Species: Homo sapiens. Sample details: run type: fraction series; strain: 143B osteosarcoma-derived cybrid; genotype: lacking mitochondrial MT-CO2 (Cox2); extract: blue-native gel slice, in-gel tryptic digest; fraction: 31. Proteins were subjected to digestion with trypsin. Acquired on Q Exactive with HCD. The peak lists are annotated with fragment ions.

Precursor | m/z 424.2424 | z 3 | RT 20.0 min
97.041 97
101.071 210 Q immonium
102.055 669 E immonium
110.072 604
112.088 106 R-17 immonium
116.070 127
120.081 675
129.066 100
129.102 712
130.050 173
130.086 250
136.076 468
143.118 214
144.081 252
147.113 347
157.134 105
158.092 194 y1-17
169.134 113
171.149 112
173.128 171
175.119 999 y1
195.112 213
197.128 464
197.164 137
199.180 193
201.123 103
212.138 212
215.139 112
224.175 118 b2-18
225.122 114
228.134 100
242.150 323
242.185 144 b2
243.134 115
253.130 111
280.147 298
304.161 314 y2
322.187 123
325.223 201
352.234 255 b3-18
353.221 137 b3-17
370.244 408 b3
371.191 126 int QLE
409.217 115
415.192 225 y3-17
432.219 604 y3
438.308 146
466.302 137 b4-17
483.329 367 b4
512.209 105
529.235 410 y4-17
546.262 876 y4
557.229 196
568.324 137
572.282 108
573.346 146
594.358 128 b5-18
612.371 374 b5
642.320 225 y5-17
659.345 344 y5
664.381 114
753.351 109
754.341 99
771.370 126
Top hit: KLQLELNQER - 99%
Modifications: none
Theoretical neutral mass: 1269.7041 Da
Intensity explained: 46%
Precursor neutral mass: 1269.705 Da